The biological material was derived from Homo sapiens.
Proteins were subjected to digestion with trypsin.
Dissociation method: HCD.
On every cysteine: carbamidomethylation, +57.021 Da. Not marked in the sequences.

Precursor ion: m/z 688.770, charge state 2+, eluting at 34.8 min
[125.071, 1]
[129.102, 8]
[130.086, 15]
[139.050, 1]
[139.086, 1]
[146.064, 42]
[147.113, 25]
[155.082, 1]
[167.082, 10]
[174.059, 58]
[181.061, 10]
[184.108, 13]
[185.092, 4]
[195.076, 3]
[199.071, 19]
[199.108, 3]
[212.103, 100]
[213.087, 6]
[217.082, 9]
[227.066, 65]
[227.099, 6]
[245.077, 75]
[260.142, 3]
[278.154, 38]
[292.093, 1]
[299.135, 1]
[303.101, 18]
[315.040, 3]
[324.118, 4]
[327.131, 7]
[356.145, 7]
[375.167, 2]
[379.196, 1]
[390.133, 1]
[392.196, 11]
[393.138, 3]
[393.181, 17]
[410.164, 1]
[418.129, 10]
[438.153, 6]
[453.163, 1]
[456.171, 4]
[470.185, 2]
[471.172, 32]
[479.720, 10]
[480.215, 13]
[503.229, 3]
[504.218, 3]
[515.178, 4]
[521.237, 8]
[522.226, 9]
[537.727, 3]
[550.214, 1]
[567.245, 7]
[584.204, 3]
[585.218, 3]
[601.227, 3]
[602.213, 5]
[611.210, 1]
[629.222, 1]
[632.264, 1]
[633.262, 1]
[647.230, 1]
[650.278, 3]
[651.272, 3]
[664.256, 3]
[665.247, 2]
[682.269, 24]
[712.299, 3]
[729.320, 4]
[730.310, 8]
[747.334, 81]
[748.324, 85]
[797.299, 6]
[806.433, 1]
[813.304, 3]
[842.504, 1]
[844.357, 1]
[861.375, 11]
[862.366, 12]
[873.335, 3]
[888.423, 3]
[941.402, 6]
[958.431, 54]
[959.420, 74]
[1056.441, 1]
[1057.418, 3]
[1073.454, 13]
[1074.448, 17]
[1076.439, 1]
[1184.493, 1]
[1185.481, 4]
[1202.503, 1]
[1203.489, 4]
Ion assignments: 129.10 (y1-H2O), 130.09 (y1-NH3), 147.11 (y1), 260.14 (y2-H2O), 278.15 (y2), 327.13 (internal DPN), 356.15 (internal PEE), 375.17 (y3-NH3), 392.20 (y3), 456.17 (internal EDPN), 470.19 (internal NPEE), 479.72 (y8^2), 503.23 (y4-H2O), 504.22 (y4-NH3), 521.24 (y4), 567.25 (internal PNPEE), 601.23 (internal PEENM), 632.26 (y5-H2O), 633.26 (y5-NH3), 650.28 (y5), 729.32 (y6-H2O), 730.31 (y6-NH3), 747.33 (y6), 844.36 (y7-NH3), 861.38 (y7), 941.40 (y8-NH3), 958.43 (y8), 1056.44 (y9-NH3), 1073.45 (y9), 1184.49 (y10-H2O), 1185.48 (y10-NH3), 1202.50 (y10)
Peptide matches:
- [+43.0058]-MEDPNPEENMK: 90%
Mods: carbamylation on the N-terminus
Elemental formula: C54H85N15O23S2
Calculated mass: 1375.5384 Da
Intensity explained: 30%
Protein match: Zinc finger protein 576 (ZNF576, Q9H609)
Location: 1-11
Organism: Homo sapiens
Measured neutral mass: 1375.525 Da